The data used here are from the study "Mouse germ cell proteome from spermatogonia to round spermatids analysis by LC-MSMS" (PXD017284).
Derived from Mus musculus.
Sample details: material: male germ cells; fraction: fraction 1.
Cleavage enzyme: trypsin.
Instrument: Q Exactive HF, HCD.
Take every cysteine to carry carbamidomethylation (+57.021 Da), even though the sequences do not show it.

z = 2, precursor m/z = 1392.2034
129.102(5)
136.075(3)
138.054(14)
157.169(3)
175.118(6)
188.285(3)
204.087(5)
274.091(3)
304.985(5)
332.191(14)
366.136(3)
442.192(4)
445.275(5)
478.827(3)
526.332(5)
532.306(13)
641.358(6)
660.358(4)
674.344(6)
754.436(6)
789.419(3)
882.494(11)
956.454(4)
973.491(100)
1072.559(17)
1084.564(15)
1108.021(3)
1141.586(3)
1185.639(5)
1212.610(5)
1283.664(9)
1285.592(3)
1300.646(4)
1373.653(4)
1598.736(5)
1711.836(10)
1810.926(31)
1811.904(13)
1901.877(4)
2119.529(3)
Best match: KGLQVDLQSDGAAAEDIVPSEQSLGQK
Chance of being right: 99%
Close rivals: none
Mods: none
Molecular formula: C117H195N33O45
Theoretical neutral mass: 2782.3985 Da
Intensity explained: 78%
Bonds covered: 17 of 26
Protein match: DNA replication licensing factor MCM4 (Mcm4, P49717)
Residues: 122-148
Measured neutral mass: 2782.392 Da
Order not fixed by the main ion series: K1-V5, S9-D10, A14-E15, P19-S20, G25-K27
Annotation: y3 at 332.19, y4 at 445.28, y5 at 532.31, y6 at 660.36, y7 at 789.42, y9 at 973.49, y10 at 1072.56, y11 at 1185.64, y12 at 1300.65, y19 at 1901.88, b5 at 526.33, b6 at 641.36, b7 at 754.44, b8 at 882.49, b10 at 1084.56, b11 at 1141.59, b12 at 1212.61, b13 at 1283.66, b16 at 1598.74, b17 at 1711.84, b18 at 1810.93, y1-H2O at 129.10, y9-NH3 at 956.45, int(PSEQ) at 442.19